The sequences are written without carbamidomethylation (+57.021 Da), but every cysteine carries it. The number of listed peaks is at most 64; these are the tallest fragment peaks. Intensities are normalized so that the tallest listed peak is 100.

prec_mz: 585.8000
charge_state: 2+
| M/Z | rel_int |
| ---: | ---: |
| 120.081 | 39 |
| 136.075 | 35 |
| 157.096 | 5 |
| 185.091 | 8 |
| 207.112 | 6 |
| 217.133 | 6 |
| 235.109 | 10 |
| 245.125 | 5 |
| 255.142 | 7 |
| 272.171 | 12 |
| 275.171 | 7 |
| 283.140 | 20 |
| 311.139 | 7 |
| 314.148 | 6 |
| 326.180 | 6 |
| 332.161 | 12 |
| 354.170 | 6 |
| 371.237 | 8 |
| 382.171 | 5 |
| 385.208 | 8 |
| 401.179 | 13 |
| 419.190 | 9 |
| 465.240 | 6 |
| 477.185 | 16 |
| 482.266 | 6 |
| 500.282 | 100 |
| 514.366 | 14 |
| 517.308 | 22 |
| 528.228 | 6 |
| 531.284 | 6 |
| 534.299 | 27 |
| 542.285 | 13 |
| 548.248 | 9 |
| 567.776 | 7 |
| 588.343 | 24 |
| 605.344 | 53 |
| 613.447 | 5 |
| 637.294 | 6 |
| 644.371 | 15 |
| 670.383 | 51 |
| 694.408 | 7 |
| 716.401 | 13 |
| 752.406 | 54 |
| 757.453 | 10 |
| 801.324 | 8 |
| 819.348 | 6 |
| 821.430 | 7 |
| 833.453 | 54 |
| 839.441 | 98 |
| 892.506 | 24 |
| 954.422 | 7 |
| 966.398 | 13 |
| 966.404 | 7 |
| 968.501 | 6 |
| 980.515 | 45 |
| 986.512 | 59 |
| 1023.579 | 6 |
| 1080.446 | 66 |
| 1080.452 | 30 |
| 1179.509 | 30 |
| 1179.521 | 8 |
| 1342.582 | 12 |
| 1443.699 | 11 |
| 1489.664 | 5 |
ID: SPFSFAYVPR, probability 99%
Chemical formula: C57H79N13O14
Theoretical neutral mass: 1169.5869 Da
Mass error: -1.3 ppm
Bond coverage: 8 of 9
Observed mass: 1169.585 Da
Residues whose order the peaks leave open: P9-R10
Peaks accounted for: {"839.44": "y7+", "986.51": "y8+", "752.41": "y6+", "605.34": "y5+", "120.08": "F immonium", "136.08": "Y immonium", "534.30": "y4+", "401.18": "b4-H2O+", "542.29": "y9++", "332.16": "b3+", "272.17": "y2+", "235.11": "int FS", "419.19": "b4+", "548.25": "b5-H2O+", "371.24": "y3+", "185.09": "b2+", "255.14": "y2-NH3+", "821.43": "y7-H2O+", "637.29": "b6+", "314.15": "b3-H2O+", "207.11": "int FS-CO", "968.50": "y8-H2O+", "157.10": "a2+"}

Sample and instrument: The biological material was derived from Sus scrofa domesticus. Sample conditions: material: spermatozoa. The protease here was trypsin. Acquisition instrument: TripleTOF 5600.